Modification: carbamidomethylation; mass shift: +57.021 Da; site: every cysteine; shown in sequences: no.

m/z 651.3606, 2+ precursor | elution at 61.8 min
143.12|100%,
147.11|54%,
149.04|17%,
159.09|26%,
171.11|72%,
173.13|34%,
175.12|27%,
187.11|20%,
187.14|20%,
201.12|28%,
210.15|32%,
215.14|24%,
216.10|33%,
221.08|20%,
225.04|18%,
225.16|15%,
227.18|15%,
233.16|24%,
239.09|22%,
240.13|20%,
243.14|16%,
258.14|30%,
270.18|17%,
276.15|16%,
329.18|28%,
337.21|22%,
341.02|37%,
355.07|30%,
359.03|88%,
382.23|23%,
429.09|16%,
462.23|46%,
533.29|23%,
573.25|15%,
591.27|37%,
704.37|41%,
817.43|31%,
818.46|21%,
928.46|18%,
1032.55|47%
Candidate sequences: {"GLVSQLLEWEK": "99%"}
Calculated monoisotopic mass: 1300.7027 Da
Precursor mass error: +3.0 ppm
Share of listed intensity explained: 52%
Bond coverage: 7 of 10
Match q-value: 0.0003
Protein match: Serine/threonine/tyrosine-interacting-like protein 1 (STYXL1, Q9Y6J8)
Residues: 288-298
Organism: Homo sapiens
Precursor neutral mass: 1300.707 Da
Order not fixed by the main ion series: G1-L2, S4-L6
Identified fragments: a2 (143.12); y1 (147.11); imm(W) (159.09); b2 (171.11); VS internal (187.11); LE-CO internal (215.14); SQ internal (216.10); LL internal (227.18); LE internal (243.14); y2-H2O (258.14); b3 (270.18); y2 (276.15); SQL internal (329.18); y3 (462.23); y4 (591.27); y5 (704.37); y7-NH3 (928.46); y8 (1032.55)

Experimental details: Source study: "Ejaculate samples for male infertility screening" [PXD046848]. The sample material stems from Homo sapiens. Conditions of this sample: material: spermatozoa; clinical group: healthy normozoospermic fertile. Proteins were proteolysed with trypsin. The mass spectrometer used for acquisition was Q Exactive HF.